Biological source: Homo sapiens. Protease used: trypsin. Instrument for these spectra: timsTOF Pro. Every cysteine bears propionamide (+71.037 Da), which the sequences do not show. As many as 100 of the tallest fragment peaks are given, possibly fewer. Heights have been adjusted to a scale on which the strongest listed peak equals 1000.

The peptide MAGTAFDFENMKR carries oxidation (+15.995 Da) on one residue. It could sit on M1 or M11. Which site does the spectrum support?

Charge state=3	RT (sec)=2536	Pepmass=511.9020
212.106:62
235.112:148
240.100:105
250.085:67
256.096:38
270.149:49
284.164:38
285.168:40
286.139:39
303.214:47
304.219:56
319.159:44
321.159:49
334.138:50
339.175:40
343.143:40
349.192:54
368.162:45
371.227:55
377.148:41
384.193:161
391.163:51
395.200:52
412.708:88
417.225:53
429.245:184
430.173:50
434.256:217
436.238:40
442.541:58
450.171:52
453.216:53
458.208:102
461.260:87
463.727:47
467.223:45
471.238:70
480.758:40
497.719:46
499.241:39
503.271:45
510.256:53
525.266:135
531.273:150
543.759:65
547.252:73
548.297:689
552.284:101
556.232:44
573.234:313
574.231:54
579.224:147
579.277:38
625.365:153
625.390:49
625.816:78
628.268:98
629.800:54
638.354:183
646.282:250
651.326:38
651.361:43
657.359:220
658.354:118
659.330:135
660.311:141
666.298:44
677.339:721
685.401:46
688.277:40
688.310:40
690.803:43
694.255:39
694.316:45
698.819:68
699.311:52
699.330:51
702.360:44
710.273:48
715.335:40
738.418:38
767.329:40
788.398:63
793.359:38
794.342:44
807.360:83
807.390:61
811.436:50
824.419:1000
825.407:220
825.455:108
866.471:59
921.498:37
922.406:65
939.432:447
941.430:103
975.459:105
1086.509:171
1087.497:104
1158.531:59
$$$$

Placement on M1 fits y4 at 548.297, y5 at 677.339 and y6 at 824.419; placement on M11 does not. Site assignment: M1 (M(ox)AGTAFDFENMKR).

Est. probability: 0.99
Assigned peaks: y2 at 303.214; y3 at 434.256; y4 at 548.297; y5 at 677.339; y5 2+ at 339.175; y6 at 824.419; y6 2+ at 412.708; y7 at 939.432; y8 at 1086.509; y8 2+ at 543.759; y9 2+ at 579.277; y10 2+ at 629.800; b4 at 377.148; b7 at 710.273; y3-NH3 at 417.225; y4-NH3 at 531.273; y5-H2O at 659.330; y5-NH3 at 660.311; y6-NH3 at 807.390; y7-NH3 at 922.406; b5-H2O at 430.173; b7-CH4SO at 646.282; int AFD at 334.138; int FEN at 391.163